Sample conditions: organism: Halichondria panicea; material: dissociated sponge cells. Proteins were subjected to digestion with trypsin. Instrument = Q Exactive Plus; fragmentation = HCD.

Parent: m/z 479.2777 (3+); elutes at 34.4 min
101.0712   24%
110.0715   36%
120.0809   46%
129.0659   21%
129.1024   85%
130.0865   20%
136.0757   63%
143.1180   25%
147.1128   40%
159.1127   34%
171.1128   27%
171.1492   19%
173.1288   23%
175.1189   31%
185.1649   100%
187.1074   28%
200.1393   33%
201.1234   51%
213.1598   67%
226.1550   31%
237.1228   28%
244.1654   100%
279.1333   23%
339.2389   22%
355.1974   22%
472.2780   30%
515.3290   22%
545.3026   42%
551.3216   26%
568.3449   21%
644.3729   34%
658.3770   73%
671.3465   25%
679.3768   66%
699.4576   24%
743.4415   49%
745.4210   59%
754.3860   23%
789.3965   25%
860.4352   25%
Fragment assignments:
m/z 147.1128: y1 +K
m/z 244.1654: y2 +P
m/z 187.1074: y3++ +E
m/z 472.2780: y4 +V
m/z 658.3770: y6 +SV
m/z 226.1550: b2 +KP
m/z 339.2389: b3 +L
m/z 551.3216: b5 +PD
m/z 679.3768: b6 +Q
m/z 129.1024: y1-H2O
m/z 130.0865: y1-NH3
m/z 355.1974: y3-H2O
m/z 101.0712: Imm-Q
Peptide call: KPLPDQVSVVEPK
Confidence: secure, 99%
Could also be: none close
Calculated monoisotopic mass: 1434.8082 Da; Matched intensity: 37%